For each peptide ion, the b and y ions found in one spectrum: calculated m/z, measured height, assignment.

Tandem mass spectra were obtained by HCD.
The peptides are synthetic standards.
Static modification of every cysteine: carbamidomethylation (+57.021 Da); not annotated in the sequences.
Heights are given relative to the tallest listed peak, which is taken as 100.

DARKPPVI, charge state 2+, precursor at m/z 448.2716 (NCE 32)
132.102 10 y1
187.071 10 b2
231.170 4 y2
236.137 2 b4^2
277.189 1 y5^2
284.664 100 b5^2
328.223 10 y3
333.190 100 b6^2
343.172 21 b3
355.240 2 y6^2
382.724 97 b7^2
390.758 54 y7^2
425.276 53 y4
471.267 52 b4
553.371 3 y5
568.320 29 b5
665.373 4 b6
709.472 1 y6
764.441 8 b7

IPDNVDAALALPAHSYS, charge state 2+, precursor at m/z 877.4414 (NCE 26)
211.144 6 b2
269.113 1 y2
326.171 6 b3
356.145 1 y3
440.214 9 b4
493.204 20 y4
539.282 18 b5
564.241 3 y5
608.304 1 y12^2
654.309 13 b6
661.294 100 y6
699.872 27 b14^2
725.346 6 b7
743.388 34 b15^2
774.378 25 y7
796.384 18 b8
820.899 43 y16^2
824.920 15 b16^2
845.415 22 y8
909.468 8 b9
958.499 14 y9
980.505 25 b10
1029.536 10 y10
1093.589 17 b11
1100.573 8 y11
1190.642 1 b12
1215.600 16 y12
1261.679 3 b13
1314.669 3 y13
1398.738 1 b14
1428.712 2 y14
1543.739 4 y15
1640.792 1 y16

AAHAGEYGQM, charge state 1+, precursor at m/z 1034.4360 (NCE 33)
278.117 4 y2
280.140 100 b3
335.138 2 y3
351.178 31 b4
408.199 22 b5
498.202 4 y4
537.242 49 b6
700.305 15 b7
755.303 3 y7
757.326 10 b8
885.385 9 b9
892.362 15 y8
963.399 2 y9

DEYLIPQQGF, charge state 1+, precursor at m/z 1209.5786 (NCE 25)
166.086 1 y1
223.108 1 y2
245.077 1 b2
351.166 9 y3
408.140 9 b3
479.225 1 y4
521.224 13 b4
576.278 100 y5
634.308 3 b5
689.362 5 y6
731.361 1 b6
802.446 1 y7
859.420 1 b7
965.509 1 y8
987.478 1 b8
1044.500 1 b9

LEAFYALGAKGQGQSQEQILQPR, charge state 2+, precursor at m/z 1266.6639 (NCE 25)
272.172 85 y2
400.230 31 y3
513.314 25 y4
626.398 10 y5
695.340 26 b6
754.457 19 y6
808.424 21 b7
862.956 9 y16^2
865.445 8 b8
919.498 27 y17^2
936.483 28 b9
955.016 23 y18^2
1064.578 20 b10
1098.590 18 y9
1110.082 13 y20^2
1145.601 33 y21^2
1249.658 35 b12
1283.670 22 y11
1411.729 10 y12
1468.750 100 y13
1596.845 28 y14
1724.904 34 y16
1778.871 9 b17
1837.988 9 y17

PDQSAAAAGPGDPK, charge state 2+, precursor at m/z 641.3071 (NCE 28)
147.113 3 y1
213.087 17 b2
244.166 100 y2
341.146 34 b3
359.193 2 y3
428.178 12 b4
499.215 13 b5
513.267 7 y5
535.267 7 y12^2
570.288 29 y6
712.362 31 y8
769.348 5 b9
783.400 29 y9
854.437 16 y10
923.422 1 b11
941.469 19 y11
1038.449 39 b12
1069.527 7 y12
1184.554 8 y13

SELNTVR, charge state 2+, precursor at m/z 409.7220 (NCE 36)
175.119 100 y1
217.082 58 b2
274.187 11 y2
375.235 24 y3
489.278 66 y4
602.362 95 y5

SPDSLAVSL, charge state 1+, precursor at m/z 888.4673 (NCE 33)
132.102 1 y1
185.092 18 b2
219.134 12 y2
300.119 100 b3
318.202 2 y3
387.151 71 b4
500.235 55 b5
571.272 93 b6
670.341 15 b7
757.373 3 b8

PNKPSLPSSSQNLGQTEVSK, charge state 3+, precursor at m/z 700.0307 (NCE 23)
147.113 6 y1
212.103 6 b2
234.145 19 y2
333.213 7 y3
340.198 17 b3
367.713 2 b7^2
411.229 4 b8^2
431.237 1 y8^2
454.745 7 b9^2
462.256 2 y4
488.259 7 y9^2
498.261 5 b10^2
524.283 2 b5
552.288 7 y10^2
562.291 18 b11^2
563.304 13 y5
595.804 2 y11^2
619.312 26 b12^2
637.367 46 b6
675.854 41 b13^2
691.362 17 y6
704.365 6 b14^2
731.363 54 y14^2
748.384 100 y7
768.394 4 b15^2
787.905 2 y15^2
818.918 3 b16^2
821.452 4 b8
861.468 26 y8
879.947 14 y17^2
883.439 9 b17^2
908.484 5 b9
932.974 13 b18^2
943.995 5 y18^2
975.511 31 y9
995.516 6 b10
1001.016 2 y19^2
1103.569 5 y10
1123.574 2 b11
1190.601 2 y11
1237.617 2 b12

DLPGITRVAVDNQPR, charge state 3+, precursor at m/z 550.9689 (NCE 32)
175.119 9 y1
229.118 12 b2
272.172 3 y2
383.193 1 b4
400.230 1 y3
462.269 1 b9^2
514.273 13 y4
527.791 1 y9^2
578.315 13 y10^2
626.338 1 b12^2
629.300 6 y5
634.857 13 y11^2
663.368 68 y12^2
690.367 2 b13^2
711.894 100 y13^2
728.369 3 y6
799.406 2 y7
898.474 1 y8

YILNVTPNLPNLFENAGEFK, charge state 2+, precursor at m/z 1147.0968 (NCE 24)
147.113 2 y1
277.155 18 b2
294.181 7 y2
390.239 9 b3
423.224 2 y3
480.245 8 y4
504.282 20 b4
551.282 5 y5
603.350 42 b5
633.312 1 y11^2
665.325 8 y6
704.398 47 b6
794.368 8 y7
795.402 19 y14^2
801.451 1 b7
845.925 14 y15^2
895.460 1 y16^2
915.493 3 b8
941.436 9 y8
952.481 6 y17^2
1009.023 10 y18^2
1028.578 16 b9
1054.520 3 y9
1065.565 1 y19^2
1168.563 2 y10
1239.673 1 b11
1265.616 51 y11
1352.757 2 b12
1378.700 6 y12
1492.743 4 y13
1499.826 1 b13
1589.796 100 y14
1628.868 1 b14
1690.844 43 y15
1742.911 1 b15
1789.912 5 y16
1813.948 1 b16
1903.955 3 y17

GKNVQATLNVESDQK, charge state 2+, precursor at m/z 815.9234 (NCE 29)
147.113 15 y1
186.124 77 b2
275.171 45 y2
300.167 36 b3
390.198 10 y3
399.235 44 b4
477.230 45 y4
527.294 21 b5
598.331 20 b6
606.273 40 y5
616.810 3 y11^2
699.378 13 b7
705.341 21 y6
787.413 7 y14^2
812.462 11 b8
819.384 50 y7
926.505 8 b9
932.468 33 y8
1025.574 13 b10
1033.516 63 y9
1104.553 100 y10
1154.616 11 b11
1232.612 82 y11
1331.680 36 y12
1356.675 26 b13
1445.723 28 y13
1484.734 5 b14